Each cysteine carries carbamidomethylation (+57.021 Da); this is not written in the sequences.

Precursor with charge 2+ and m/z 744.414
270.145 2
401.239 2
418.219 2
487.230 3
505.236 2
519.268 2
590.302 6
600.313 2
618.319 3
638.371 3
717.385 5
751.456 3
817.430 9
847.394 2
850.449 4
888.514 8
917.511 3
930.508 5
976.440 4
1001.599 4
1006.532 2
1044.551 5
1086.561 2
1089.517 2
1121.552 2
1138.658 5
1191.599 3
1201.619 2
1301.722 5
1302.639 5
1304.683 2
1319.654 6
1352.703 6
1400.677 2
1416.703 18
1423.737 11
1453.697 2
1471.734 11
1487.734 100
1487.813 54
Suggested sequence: SVYHLHIHVLGGR
Confidence: weak
Alternative assignments: SVYHIHLHVLGGR - weak
The sequence fits with Ile and with Leu.
Precursor neutral mass: 1486.813 Da
Assignments (best match): 638.371 y6 | 751.456 y7 | 888.514 y8 | 1001.599 y9 | 1138.658 y10 | 1301.722 y11 | 487.230 b4 | 600.313 b5 | 850.449 b7 | 1487.813 precursor

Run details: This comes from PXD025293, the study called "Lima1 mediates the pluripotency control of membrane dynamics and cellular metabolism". In terms of species, the sample is from Mus musculus. Sample conditions: treatment: proximity-dependent biotinylation of Lima1 interactors; extract: anti-biotin antibody enrichment of biotinylated peptides. Digested with trypsin. Instrument | timsTOF Pro. Fragment m/z values are singly charged equivalents where a charge could be assigned, and as recorded otherwise.